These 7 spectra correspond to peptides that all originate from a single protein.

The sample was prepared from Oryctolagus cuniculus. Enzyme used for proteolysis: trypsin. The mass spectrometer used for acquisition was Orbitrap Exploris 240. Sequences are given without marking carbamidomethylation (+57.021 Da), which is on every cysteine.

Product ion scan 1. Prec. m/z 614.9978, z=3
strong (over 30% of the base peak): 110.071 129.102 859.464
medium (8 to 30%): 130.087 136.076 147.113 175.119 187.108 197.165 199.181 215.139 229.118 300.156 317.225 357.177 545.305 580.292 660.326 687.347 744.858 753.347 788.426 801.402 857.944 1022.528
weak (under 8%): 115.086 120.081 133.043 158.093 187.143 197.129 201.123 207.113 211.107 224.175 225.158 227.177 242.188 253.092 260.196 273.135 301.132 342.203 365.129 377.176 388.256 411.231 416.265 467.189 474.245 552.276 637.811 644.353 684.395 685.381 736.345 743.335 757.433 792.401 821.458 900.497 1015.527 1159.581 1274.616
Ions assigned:
* 175.12 = y1 +R
* 416.27 = y4 +VAA
* 545.31 = y5 +E
* 660.33 = y6 +D
* 788.43 = y7 +K
* 859.46 = y8 +A
* 1022.53 = y9 +Y
* 1159.58 = y10 +H
* 580.29 = y10++
* 1274.62 = y11 +D
* 637.81 = y11++
* 687.35 = y12++ +V
* 744.86 = y13++ +D
* 801.40 = y14++ +I
* 857.94 = y15++ +L
* 242.19 = b2 +KL
* 684.40 = b6
* 821.46 = b7 +H
* 411.23 = b7++
* 158.09 = y1-NH3
* 736.35 = y13-NH3++
* 792.40 = y14-H2O++
* 224.18 = b2-H2O
* 225.16 = b2-NH3
* 199.18 = internal LI-CO
* 201.12 = internal ID-CO
* 227.18 = internal LI
* 229.12 = internal ID
* 253.09 = internal DH
* 273.14 = internal HY-CO
* 300.16 = internal EVA
* 301.13 = internal HY
* 342.20 = internal LID
* 467.19 = internal DVDH
* 110.07 = imm. H
* 136.08 = imm. Y
Top candidate: KLIDVDHYAKDEVAAR
Match probability: 99%

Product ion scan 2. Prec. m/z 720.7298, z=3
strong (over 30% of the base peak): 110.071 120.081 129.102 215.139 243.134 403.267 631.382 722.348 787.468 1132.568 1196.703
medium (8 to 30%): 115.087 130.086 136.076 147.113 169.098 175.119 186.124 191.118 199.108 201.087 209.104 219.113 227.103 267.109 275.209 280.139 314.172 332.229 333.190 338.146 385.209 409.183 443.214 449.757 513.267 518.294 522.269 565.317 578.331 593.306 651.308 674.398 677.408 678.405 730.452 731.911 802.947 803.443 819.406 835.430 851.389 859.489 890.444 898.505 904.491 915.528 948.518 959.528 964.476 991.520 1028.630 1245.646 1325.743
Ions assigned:
* 147.11 = y1 +K
* 275.21 = y2 +K
* 332.23 = y3 +G
* 403.27 = y4 +A
* 518.29 = y5 +D
* 631.38 = y6 +L
* 730.45 = y7 +V
* 787.47 = y8 +G
* 915.53 = y9 +Q
* 1196.70 = y12 +PAI
* 1325.74 = y13 +E
* 731.91 = y14++ +H
* 802.95 = y16++ +AA
* 859.49 = y17++ +L
* 959.53 = y19++ +AE
* 243.13 = b2 +LE
* 314.17 = b3 +A
* 443.21 = b4 +E
* 835.43 = b8
* 964.48 = b9 +E
* 1132.57 = b11 +PA
* 1245.65 = b12 +I
* 129.10 = y1-H2O
* 130.09 = y1-NH3
* 898.51 = y9-NH3
* 449.76 = y9-NH3++
* 522.27 = b10-H2O++
* 215.14 = a2
* 169.10 = internal PA
* 186.12 = internal GK
* 199.11 = internal EP-CO
* 201.09 = internal EA
* 209.10 = internal AH
* 227.10 = internal EP
* 267.11 = internal HE
* 280.14 = internal AAH
* 338.15 = internal AHE
* 385.21 = internal AELA
* 409.18 = internal AAHE
* 110.07 = imm. H
Top candidate: LEAELAAHEPAIQGVLDAGKK
Match probability: 99%

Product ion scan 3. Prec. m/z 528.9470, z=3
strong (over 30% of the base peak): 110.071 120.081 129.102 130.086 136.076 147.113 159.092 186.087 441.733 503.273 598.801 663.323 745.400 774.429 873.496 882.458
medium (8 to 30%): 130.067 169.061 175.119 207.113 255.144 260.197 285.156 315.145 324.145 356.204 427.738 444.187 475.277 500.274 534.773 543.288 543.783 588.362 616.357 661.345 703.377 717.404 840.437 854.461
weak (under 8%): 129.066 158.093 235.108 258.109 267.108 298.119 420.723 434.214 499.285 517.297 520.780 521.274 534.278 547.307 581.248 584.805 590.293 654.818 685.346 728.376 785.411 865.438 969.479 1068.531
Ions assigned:
* 147.11 = y1 +K
* 260.20 = y2 +L
* 517.30 = y4 +QE
* 703.38 = y5 +W
* 840.44 = y6 +H
* 420.72 = y6++
* 969.48 = y7 +E
* 356.20 = b3 +RAQ
* 503.27 = b4 +F
* 616.36 = b5 +L
* 745.40 = b6 +E
* 882.46 = b7 +H
* 441.73 = b7++
* 1068.53 = b8 +W
* 534.77 = b8++
* 598.80 = b9++ +Q
* 663.32 = b10++ +E
* 129.10 = y1-H2O
* 130.09 = y1-NH3
* 499.29 = y4-H2O
* 500.27 = y4-NH3
* 728.38 = b6-NH3
* 865.44 = b7-NH3
* 590.29 = b9-NH3++
* 475.28 = a4
* 588.36 = a5
* 717.40 = a6
* 854.46 = a7
* 258.11 = internal QE
* 267.11 = internal EH
* 315.15 = internal WQ
* 324.15 = internal HW
* 444.19 = internal WQE
* 581.25 = internal EHWQ
* 110.07 = imm. H
* 120.08 = imm. F
* 159.09 = imm. W
Top candidate: RAQFLEHWQELK
Match probability: 99%
Further peaks fit a co-eluting peptide: GQVLNIQMR, charge 2, m/z 529.79; its peaks: y1 175.12, b2 186.09, b3 285.16, y5 661.35, y6 774.43, y7 873.50

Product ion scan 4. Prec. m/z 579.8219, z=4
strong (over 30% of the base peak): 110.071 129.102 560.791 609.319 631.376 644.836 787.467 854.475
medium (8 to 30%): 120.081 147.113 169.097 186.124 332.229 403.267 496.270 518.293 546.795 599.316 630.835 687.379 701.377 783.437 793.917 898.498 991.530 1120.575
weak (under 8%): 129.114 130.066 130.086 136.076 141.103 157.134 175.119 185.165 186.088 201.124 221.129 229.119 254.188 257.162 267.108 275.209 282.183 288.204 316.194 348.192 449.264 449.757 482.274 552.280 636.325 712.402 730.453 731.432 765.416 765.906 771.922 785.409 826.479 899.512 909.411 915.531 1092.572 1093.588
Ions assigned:
* 147.11 = y1 +K
* 275.21 = y2 +K
* 332.23 = y3 +G
* 403.27 = y4 +A
* 518.29 = y5 +D
* 631.38 = y6 +L
* 316.19 = y6++
* 730.45 = y7 +V
* 787.47 = y8 +G
* 915.53 = y9 +Q
* 599.32 = b5
* 712.40 = b6 +L
* 783.44 = b7 +A
* 854.48 = b8 +A
* 991.53 = b9 +H
* 496.27 = b9++
* 1120.58 = b10 +E
* 560.79 = b10++
* 609.32 = b11++ +P
* 644.84 = b12++ +A
* 701.38 = b13++ +I
* 765.42 = b14++ +Q
* 793.92 = b15++ +G
* 129.10 = y1-H2O
* 130.09 = y1-NH3
* 898.50 = y9-NH3
* 449.26 = y9-H2O++
* 449.76 = y9-NH3++
* 348.19 = b6-NH3++
* 552.28 = b10-NH3++
* 636.33 = b12-NH3++
* 785.41 = b15-NH3++
* 129.11 = a1
* 826.48 = a8
* 141.10 = internal PA-CO
* 169.10 = internal PA
* 186.09 = internal QG
* 186.12 = internal GK
* 201.12 = internal LD-CO
* 229.12 = internal LD
* 257.16 = internal AGK
* 267.11 = internal HE
* 282.18 = internal PAI
* 110.07 = imm. H
Top candidate: RLEAELAAHEPAIQGVLDAGKK
Match probability: 99%

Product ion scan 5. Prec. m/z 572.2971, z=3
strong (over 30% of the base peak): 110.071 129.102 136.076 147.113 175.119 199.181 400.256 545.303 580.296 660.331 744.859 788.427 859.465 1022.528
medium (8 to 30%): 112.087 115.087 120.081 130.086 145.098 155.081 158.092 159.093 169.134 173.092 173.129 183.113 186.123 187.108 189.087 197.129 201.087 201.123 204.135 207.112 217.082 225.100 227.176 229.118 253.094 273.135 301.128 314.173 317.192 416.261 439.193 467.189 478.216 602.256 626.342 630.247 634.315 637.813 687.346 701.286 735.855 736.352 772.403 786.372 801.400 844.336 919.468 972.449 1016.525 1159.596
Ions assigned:
* 175.12 = y1 +R
* 317.19 = y3 +AA
* 416.26 = y4 +V
* 545.30 = y5 +E
* 660.33 = y6 +D
* 788.43 = y7 +K
* 859.47 = y8 +A
* 1022.53 = y9 +Y
* 1159.60 = y10 +H
* 580.30 = y10++
* 637.81 = y11++ +D
* 687.35 = y12++ +V
* 744.86 = y13++ +D
* 801.40 = y14++ +I
* 227.18 = b2 +LI
* 158.09 = y1-NH3
* 735.86 = y13-H2O++
* 736.35 = y13-NH3++
* 199.18 = a2
* 201.12 = internal ID-CO
* 225.10 = internal DH-CO
* 229.12 = internal ID
* 253.09 = internal DH
* 273.14 = internal HY-CO
* 301.13 = internal HY
* 467.19 = internal DVDH
* 110.07 = imm. H
* 112.09 = imm. R-NH3
* 136.08 = imm. Y
Top candidate: LIDVDHYAKDEVAAR
Match probability: 99%

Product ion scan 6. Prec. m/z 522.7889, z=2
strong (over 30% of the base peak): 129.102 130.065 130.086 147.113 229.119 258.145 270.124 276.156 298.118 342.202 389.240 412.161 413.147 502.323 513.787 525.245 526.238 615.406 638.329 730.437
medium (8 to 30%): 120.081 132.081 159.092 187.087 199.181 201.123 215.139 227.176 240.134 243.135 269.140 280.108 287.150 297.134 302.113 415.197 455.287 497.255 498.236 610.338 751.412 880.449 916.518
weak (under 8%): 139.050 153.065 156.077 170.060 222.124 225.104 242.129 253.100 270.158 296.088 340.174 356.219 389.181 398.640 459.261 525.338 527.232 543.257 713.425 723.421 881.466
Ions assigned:
* 147.11 = y1 +K
* 276.16 = y2 +E
* 389.24 = y3 +L
* 502.32 = y4 +L
* 615.41 = y5 +L
* 730.44 = y6 +D
* 916.52 = y7 +W
* 543.26 = b4
* 129.10 = y1-H2O
* 130.09 = y1-NH3
* 258.15 = y2-H2O
* 297.13 = b2-H2O
* 298.12 = b2-NH3
* 412.16 = b3-H2O
* 413.15 = b3-NH3
* 525.25 = b4-H2O
* 638.33 = b5-H2O
* 751.41 = b6-H2O
* 880.45 = b7-H2O
* 287.15 = a2
* 513.79 = p-H2O++
* 199.18 = internal LL-CO
* 201.12 = internal DL-CO
* 215.14 = internal LE-CO
* 227.18 = internal LL
* 229.12 = internal DL
* 243.14 = internal LE
* 302.11 = internal WD
* 342.20 = internal DLL
* 356.22 = internal LLE
* 415.20 = internal WDL
* 455.29 = internal DLLL
* 159.09 = imm. W
Top candidate: QWDLLLEK
Match probability: 99%

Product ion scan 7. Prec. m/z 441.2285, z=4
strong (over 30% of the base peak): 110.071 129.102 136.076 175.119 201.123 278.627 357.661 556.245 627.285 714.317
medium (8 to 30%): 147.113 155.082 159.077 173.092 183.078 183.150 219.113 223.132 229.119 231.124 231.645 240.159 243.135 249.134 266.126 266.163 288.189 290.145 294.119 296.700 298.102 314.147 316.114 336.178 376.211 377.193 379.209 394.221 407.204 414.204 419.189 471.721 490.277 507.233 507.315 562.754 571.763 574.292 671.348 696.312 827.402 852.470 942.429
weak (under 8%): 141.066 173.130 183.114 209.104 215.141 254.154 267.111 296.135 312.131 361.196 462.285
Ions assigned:
* 175.12 = y1 +R
* 290.15 = y2 +D
* 419.19 = y3 +E
* 556.25 = y4 +H
* 278.63 = y4++
* 627.29 = y5 +A
* 314.15 = y5++
* 714.32 = y6 +S
* 357.66 = y6++
* 827.40 = y7 +I
* 414.20 = y7++
* 942.43 = y8 +D
* 471.72 = y8++
* 507.23 = y9++ +A
* 571.76 = y10++ +E
* 266.16 = b2 +KH
* 394.22 = b3 +Q
* 254.15 = b4++ +L
* 379.21 = b10+++
* 696.31 = y6-H2O
* 562.75 = y10-H2O++
* 249.13 = b2-NH3
* 376.21 = b3-H2O
* 377.19 = b3-NH3
* 490.28 = b4-NH3
* 141.07 = internal SA-H2O
* 159.08 = internal SA
* 173.13 = internal IS-CO
* 183.11 = internal IS-H2O
* 201.12 = internal IS
* 209.10 = internal AH
* 215.14 = internal LE-CO
* 229.12 = internal DI
* 243.14 = internal LE
* 266.13 = internal HQ
* 267.11 = internal HE
* 296.14 = internal SAH
* 298.10 = internal EAD-H2O
* 316.11 = internal EAD
* 110.07 = imm. H
Top candidate: KHQLLEADISAHEDR
Match probability: 99%

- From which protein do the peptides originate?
  Spectrin alpha chain, non-erythrocytic 1 (SPTAN1, G1T346).